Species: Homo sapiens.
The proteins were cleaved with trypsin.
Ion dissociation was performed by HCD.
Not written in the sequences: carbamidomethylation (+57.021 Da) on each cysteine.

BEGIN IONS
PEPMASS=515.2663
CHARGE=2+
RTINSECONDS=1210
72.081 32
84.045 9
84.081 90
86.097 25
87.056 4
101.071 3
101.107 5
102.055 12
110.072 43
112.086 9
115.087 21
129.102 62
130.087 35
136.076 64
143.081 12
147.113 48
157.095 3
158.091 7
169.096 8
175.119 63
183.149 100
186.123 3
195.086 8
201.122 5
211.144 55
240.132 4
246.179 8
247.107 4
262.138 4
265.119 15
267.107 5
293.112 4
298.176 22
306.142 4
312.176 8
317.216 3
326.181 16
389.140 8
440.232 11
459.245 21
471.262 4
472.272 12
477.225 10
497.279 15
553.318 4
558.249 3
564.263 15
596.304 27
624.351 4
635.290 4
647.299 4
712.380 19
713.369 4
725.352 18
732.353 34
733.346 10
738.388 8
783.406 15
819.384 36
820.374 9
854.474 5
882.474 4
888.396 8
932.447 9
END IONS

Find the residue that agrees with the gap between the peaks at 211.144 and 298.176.
The gap is 87.032, which matches serine (S), residue mass 87.032.

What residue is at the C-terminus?
K, that is, lysine.

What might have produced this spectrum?
PLSPASSQDK, probability 99%

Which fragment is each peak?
{"immonium Q-NH3": 84.045, "immonium K-NH3": 84.081, "immonium L/I": 86.097, "immonium Q": 101.071, "immonium K": 101.107, "y1-H2O": 129.102, "y1-NH3": 130.087, "y1": 147.113, "a2": 183.149, "b2": 211.144, "y2": 262.138, "b3": 298.176, "y5": 564.263, "y7": 732.353, "y8": 819.384}

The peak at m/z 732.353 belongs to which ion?
m/z 732.353 corresponds to y7, i.e. the last 7 residues (PASSQDK), charge 1+.

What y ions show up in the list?
y1, y2, y5, y7 and y8.

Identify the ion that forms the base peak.
m/z 183.149 is a2: the first 2 residues (PL), charge 1+, minus CO.